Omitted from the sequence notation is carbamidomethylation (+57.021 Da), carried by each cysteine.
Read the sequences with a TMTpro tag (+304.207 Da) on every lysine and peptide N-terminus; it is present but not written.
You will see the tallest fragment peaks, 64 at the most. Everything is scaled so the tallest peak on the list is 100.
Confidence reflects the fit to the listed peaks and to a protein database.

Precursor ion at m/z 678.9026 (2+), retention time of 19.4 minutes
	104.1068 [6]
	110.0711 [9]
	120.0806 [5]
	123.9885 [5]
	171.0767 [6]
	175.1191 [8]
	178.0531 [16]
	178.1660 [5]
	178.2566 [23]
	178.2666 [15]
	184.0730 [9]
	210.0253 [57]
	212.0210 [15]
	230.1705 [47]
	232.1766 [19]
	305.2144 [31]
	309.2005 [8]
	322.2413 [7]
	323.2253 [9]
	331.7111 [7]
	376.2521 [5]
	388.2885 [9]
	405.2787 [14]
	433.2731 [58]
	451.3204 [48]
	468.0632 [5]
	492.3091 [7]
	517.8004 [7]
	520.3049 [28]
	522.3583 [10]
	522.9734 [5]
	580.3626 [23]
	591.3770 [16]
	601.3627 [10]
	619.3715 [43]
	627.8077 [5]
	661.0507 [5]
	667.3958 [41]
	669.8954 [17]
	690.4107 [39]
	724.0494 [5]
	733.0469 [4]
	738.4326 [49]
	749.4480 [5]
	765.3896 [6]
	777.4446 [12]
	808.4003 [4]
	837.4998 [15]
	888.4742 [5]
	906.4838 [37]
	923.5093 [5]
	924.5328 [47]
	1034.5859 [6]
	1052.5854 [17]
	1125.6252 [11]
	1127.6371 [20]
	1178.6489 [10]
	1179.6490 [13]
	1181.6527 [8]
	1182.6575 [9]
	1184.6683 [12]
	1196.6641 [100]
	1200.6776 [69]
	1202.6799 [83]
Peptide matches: {"QSVASEK": "99%"}
Precursor mass error: +0.1 ppm | Explained intensity: 43% | Backbone bonds with an ion: 6 of 6 | Protein's organism: Mus musculus | Neutral mass: 1355.791 Da | Residues the ladder does not order: none
Fragment assignments: 433.2731 -> b1 | 738.4326 -> y4 | 451.3204 -> y1 | 924.5328 -> y6 | 619.3715 -> b3 | 667.3958 -> y3 | 690.4107 -> b4 | 906.4838 -> b6 | 305.2144 -> tag ion | 520.3049 -> b2 | 580.3626 -> y2 | 669.8954 -> parent-H2O++ | 591.3770 -> a3 | 837.4998 -> y5 | 405.2787 -> a1 | 777.4446 -> b5 | 601.3627 -> b3-H2O | 492.3091 -> a2 | 749.4480 -> a5 | 888.4742 -> b6-H2O

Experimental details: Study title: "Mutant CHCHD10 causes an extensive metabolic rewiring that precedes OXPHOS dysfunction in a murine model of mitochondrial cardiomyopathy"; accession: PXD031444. Sample species: Mus musculus. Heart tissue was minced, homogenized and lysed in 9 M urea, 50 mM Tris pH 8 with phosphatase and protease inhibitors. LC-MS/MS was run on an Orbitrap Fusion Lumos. Sample details: material: heart. Proteins were subjected to digestion with trypsin. For these measurements the instrument was Orbitrap Fusion Lumos and fragmentation was done by HCD.